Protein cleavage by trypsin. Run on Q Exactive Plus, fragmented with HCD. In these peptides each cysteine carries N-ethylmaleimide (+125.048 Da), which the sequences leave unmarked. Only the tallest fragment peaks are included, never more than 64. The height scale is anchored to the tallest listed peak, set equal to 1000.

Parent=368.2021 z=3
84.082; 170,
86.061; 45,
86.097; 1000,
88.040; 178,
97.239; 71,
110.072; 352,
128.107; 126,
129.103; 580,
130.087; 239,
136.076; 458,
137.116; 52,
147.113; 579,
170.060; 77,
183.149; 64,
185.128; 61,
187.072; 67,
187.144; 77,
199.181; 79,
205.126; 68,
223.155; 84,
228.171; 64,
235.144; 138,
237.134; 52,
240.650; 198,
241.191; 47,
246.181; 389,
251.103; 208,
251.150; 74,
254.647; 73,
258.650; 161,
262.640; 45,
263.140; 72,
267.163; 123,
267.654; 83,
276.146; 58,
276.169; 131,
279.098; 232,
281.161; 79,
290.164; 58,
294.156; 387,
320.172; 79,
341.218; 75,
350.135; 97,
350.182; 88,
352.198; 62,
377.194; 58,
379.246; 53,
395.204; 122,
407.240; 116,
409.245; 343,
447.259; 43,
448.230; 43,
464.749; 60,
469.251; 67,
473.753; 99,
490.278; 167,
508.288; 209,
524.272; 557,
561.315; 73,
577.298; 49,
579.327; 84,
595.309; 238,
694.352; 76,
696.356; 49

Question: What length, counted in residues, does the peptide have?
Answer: Its length is 10 residues.

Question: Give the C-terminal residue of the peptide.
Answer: K = lysine.

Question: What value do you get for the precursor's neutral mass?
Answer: M = (m/z − 1.00728) × 3 = 1101.584 Da.

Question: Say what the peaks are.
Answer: y1 at 147.113; y2 at 246.181; y3 at 409.245; y3++ at 205.126; y4 at 524.272; y4++ at 262.640; y5 at 595.309; y6 at 696.356; y8++ at 473.753; b3 at 294.156; b4 at 407.240; b5 at 508.288; b5++ at 254.647; b6 at 579.327; b6++ at 290.164; b7 at 694.352; y1-NH3 at 130.087; y2-H2O at 228.171; y5-H2O at 577.298; y8-H2O++ at 464.749; b3-H2O at 276.146; b5-H2O at 490.278; b6-H2O at 561.315; b6-H2O++ at 281.161; a2 at 129.103; a4 at 379.246; int AD at 187.072; int HI-CO at 223.155; int YV-CO at 235.144; int VH at 237.134; int DY-CO at 251.103; int HI at 251.150; int YV at 263.140; int DY at 279.098; int ADY at 350.135; int HIT at 352.198; Imm-K-NH3 at 84.082; Imm-L/I at 86.097; Imm-D at 88.040; Imm-H at 110.072; Imm-Y at 136.076

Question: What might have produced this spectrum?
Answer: GVHITADYVK - firm, 99%

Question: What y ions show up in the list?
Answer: y1, y2, y3, y4, y5, y6 and y8.

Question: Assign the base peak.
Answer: The ion observed at m/z 86.097 is Imm-L/I. It represents the immonium ion of leucine or isoleucine.